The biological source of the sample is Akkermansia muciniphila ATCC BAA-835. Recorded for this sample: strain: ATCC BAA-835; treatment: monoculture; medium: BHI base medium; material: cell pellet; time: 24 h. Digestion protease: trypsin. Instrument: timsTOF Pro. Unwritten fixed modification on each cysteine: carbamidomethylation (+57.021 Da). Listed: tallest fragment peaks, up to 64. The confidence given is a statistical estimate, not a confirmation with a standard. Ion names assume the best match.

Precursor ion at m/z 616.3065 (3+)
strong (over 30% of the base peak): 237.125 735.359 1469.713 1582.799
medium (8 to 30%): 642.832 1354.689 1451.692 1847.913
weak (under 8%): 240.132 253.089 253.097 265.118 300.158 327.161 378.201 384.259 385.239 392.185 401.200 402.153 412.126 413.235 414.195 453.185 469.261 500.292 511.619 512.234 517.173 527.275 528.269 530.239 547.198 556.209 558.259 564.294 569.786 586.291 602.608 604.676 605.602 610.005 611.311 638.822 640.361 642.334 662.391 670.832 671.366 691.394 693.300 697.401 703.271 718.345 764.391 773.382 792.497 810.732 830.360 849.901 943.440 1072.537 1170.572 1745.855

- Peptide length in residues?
  It contains 15 residues.

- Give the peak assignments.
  [(530.239, "y4"), (693.300, "y5 +Y"), (830.360, "y6 +H"), (943.440, "y7 +I"), (1170.572, "y9 +NI"), (642.334, "y10++ +L"), (1354.689, "y11 +A"), (1469.713, "y12 +D"), (735.359, "y12++"), (1582.799, "y13 +I"), (528.269, "y13+++"), (1745.855, "y14 +Y"), (265.118, "b2 +TY"), (378.201, "b3 +I"), (512.234, "y4-H2O"), (1451.692, "y12-H2O"), (773.382, "b7-H2O"), (237.125, "a2"), (413.235, "int. IDAL"), (414.195, "int. DALN"), (547.198, "int. YMHD")]

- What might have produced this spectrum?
  TYIDALNIIHYMHDK (confident, 99%)